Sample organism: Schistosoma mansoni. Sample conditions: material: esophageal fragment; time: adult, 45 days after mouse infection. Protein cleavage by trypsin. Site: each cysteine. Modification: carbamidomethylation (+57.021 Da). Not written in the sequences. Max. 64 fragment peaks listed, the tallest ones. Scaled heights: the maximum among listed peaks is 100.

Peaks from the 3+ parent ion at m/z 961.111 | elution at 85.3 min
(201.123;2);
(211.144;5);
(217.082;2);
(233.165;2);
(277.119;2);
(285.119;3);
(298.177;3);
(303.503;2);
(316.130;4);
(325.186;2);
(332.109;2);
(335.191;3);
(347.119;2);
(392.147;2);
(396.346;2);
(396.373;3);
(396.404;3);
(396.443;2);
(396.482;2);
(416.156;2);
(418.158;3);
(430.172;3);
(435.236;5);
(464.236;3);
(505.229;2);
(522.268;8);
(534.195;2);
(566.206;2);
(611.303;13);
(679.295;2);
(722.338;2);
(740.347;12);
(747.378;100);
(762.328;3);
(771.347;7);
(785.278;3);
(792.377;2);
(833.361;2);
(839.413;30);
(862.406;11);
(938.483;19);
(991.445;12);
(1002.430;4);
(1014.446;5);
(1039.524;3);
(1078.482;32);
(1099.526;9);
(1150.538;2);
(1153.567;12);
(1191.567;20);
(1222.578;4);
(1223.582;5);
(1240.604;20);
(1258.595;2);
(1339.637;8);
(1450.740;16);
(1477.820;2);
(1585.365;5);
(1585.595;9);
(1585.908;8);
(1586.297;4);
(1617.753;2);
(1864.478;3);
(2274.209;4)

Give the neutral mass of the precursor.
2880.311 Da, found by subtracting 1.00728 from the m/z and multiplying the difference by 3.

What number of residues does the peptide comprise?
Length: 26 residues.

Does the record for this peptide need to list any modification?
Modifications to report: none.

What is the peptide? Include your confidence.
WENPLMGWASSGDPLSNTVVEFETSK
Certainty: 90%

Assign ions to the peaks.
298.177 int. PLS | 316.130 b2+ | 325.186 int. NPL | 335.191 y3+ | 347.119 int. SSGD | 430.172 b3+ | 464.236 y4+ | 505.229 int. VEFE | 611.303 y5+ | 722.338 y6-H2O+ | 740.347 y6+ | 771.347 b6+ | 839.413 y7+ | 938.483 y8+ | 1014.446 b8+ | 1039.524 y9+ | 1153.567 y10+ | 1222.578 y11-H2O+ | 1223.582 y11-NH3+ | 1240.604 y11+ | 1450.740 y13+
Probable second peptide in the scan: ISSDEFLTAWNDYFLSEDPQSPYR (3+), giving 201.123 b2+ | 435.236 y3+ | 522.268 y4+ | 679.295 b6+ | 747.378 y6+ | 792.377 b7+ | 862.406 y7+ | 991.445 y8+ | 1078.482 y9+ | 1150.538 b10+ | 1191.567 y10+